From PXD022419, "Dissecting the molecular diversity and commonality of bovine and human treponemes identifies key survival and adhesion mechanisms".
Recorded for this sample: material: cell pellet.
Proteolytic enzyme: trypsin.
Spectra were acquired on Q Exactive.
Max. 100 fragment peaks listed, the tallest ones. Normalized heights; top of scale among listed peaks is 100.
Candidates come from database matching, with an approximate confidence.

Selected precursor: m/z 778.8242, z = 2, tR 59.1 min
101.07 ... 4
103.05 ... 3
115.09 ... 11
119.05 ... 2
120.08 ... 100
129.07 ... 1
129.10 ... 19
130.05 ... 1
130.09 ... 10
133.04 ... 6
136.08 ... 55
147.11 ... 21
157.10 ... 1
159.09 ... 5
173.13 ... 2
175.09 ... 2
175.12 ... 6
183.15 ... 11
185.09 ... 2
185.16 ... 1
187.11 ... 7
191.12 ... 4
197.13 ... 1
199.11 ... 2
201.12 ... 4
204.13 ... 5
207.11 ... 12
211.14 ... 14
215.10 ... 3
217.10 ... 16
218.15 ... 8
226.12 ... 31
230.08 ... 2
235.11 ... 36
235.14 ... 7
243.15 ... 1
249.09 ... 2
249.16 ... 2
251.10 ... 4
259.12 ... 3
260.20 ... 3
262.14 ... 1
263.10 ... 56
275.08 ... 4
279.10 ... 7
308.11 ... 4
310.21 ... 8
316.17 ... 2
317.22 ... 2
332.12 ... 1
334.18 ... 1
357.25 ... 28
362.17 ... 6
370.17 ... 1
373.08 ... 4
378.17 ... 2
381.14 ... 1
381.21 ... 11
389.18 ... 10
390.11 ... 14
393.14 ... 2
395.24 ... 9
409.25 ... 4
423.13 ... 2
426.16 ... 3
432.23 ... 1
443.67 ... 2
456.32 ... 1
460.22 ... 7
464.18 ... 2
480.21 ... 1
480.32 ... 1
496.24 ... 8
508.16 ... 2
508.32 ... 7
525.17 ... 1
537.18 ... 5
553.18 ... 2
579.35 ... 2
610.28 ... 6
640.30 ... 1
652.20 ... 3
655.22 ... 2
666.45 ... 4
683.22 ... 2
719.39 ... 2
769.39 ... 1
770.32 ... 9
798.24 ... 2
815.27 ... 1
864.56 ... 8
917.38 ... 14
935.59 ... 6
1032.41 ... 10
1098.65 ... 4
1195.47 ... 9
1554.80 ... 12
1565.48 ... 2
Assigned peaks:
F immonium: 120.08
y1-H2O+: 129.10
y1-NH3+: 130.09
C(cam) immonium: 133.04
Y immonium: 136.08
y1+: 147.11
internal DV-CO: 187.11
y2-NH3+: 201.12
internal DV: 215.10
y2+: 218.15
internal ND: 230.08
a2+: 235.11
internal YD-CO: 251.10
b2+: 263.10
internal C[Carbamidomethyl]N: 275.08
internal YD: 279.10
internal FC[Carbamidomethyl]: 308.11
a3+: 334.18
b3+: 362.17
internal DVY: 378.17
y3+: 381.21
internal C[Carbamidomethyl]ND: 390.11
internal NDY: 393.14
internal DFC[Carbamidomethyl]: 423.13
internal YDF: 426.16
internal NDYA: 464.18
y4+: 496.24
internal DFC[Carbamidomethyl]N: 537.18
internal C[Carbamidomethyl]NDY: 553.18
y5+: 610.28
y6+: 770.32
y7+: 917.38
y8+: 1032.41
y9+: 1195.47
Peptide: FDVYDFC[Carbamidomethyl]NDYAK - firm, 99%
Mods: carbamidomethylation on C7; Cleavages seen: 10 of 11; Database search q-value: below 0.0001; Source protein: Uncharacterized protein (HMPREF9195_01738, A0AA87TEA9)
Further peaks fit a co-eluting peptide: SFPQYAPTPLVPLK/2 at m/z 779.44, with y2+ 260.20, y3+ 357.25, y4+ 456.32, b4+ 460.22, y6+ 666.45, y8+ 864.56, y9+ 935.59